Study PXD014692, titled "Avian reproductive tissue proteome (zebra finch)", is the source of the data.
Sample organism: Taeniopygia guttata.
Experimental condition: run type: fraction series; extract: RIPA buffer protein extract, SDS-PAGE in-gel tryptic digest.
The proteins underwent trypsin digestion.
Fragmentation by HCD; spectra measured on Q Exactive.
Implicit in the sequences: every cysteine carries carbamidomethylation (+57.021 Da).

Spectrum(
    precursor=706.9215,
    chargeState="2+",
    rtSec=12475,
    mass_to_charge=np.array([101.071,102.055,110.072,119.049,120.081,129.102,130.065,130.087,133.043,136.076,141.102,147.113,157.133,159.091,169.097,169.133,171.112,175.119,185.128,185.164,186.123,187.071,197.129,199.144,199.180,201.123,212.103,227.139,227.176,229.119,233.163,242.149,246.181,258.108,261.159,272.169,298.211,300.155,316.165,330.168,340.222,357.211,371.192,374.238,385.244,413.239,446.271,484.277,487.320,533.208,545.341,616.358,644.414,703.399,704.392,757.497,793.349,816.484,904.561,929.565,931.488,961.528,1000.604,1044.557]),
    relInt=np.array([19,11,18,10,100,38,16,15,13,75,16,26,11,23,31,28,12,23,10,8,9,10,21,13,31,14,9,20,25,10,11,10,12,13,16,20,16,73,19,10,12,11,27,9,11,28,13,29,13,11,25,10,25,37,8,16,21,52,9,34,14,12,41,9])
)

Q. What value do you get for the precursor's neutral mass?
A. Multiplying (m/z − 1.00728) by 2 gives a neutral mass of 1411.828 Da.

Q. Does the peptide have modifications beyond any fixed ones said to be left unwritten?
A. No, none.

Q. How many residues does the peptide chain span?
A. Residues: 13.

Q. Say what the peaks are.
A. b3 = 300.155; y7 = 816.484; y9 = 1000.604; y1-H2O = 129.102; y6 = 703.399; y8 = 929.565; b5 = 484.277; b4 = 413.239; int. ELQ = 371.192; y1 = 147.113; imm. Q = 101.071; int. LLA = 298.211; y1-NH3 = 130.087; y4 = 487.320; y2 = 246.181; a4 = 385.244; imm. E = 102.055; y3-NH3 = 357.211; b2 = 187.071; int. ISE = 330.168; y3 = 374.238

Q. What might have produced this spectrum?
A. {"ADLLAIISELQVK": "confident, 99%"}